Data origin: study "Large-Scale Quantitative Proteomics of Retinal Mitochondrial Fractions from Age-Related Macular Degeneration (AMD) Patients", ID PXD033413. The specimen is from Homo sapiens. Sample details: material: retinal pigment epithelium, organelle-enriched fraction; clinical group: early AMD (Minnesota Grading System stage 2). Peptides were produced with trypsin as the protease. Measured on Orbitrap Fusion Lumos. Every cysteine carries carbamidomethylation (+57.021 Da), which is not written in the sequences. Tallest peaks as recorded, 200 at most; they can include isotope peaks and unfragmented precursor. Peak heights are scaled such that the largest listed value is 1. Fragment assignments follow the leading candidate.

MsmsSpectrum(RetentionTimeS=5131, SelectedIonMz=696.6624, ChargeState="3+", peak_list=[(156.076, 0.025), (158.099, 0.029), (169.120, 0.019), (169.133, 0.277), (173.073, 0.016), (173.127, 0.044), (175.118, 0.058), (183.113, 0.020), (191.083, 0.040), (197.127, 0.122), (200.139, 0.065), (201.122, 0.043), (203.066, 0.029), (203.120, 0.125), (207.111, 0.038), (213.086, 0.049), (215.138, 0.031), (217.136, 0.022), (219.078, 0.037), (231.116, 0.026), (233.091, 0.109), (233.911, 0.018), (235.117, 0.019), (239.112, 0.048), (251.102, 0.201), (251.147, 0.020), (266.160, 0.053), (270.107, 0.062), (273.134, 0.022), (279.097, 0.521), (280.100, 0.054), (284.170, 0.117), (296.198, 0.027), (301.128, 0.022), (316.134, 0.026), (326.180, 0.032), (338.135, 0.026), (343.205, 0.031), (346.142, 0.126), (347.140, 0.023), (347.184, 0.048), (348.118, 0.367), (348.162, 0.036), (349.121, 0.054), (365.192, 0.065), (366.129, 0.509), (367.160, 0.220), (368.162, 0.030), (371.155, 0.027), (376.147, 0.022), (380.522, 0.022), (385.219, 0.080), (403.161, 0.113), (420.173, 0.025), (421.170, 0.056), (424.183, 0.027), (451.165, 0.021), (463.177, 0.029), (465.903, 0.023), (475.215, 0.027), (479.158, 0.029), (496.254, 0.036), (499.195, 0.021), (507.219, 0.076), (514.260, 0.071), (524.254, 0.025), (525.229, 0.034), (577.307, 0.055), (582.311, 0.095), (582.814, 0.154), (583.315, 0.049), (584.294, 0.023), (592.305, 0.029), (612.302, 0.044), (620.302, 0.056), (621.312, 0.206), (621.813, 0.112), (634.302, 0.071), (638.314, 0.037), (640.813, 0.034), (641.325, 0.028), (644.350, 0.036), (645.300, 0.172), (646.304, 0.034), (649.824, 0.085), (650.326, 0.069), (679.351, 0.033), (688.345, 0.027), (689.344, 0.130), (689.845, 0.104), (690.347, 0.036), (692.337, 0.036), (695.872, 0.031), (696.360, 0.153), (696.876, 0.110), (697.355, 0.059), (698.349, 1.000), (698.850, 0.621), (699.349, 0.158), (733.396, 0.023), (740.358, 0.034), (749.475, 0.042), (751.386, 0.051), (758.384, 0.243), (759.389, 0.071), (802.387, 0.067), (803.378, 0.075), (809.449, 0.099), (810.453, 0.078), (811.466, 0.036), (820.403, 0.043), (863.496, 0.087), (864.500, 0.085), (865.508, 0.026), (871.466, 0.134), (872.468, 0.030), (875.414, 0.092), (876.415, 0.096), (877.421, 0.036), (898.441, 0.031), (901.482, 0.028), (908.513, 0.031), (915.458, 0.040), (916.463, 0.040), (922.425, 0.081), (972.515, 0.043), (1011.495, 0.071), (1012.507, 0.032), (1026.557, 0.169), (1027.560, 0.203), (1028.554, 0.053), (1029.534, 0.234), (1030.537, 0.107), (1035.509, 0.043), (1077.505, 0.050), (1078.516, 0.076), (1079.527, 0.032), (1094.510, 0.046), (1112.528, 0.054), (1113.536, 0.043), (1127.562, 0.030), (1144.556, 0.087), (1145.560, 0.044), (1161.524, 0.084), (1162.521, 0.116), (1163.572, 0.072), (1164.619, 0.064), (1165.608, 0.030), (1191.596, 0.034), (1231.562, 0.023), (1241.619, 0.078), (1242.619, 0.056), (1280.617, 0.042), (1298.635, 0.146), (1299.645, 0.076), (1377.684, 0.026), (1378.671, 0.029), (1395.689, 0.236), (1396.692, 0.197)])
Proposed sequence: unassigned
Precursor neutral mass: 2086.965 Da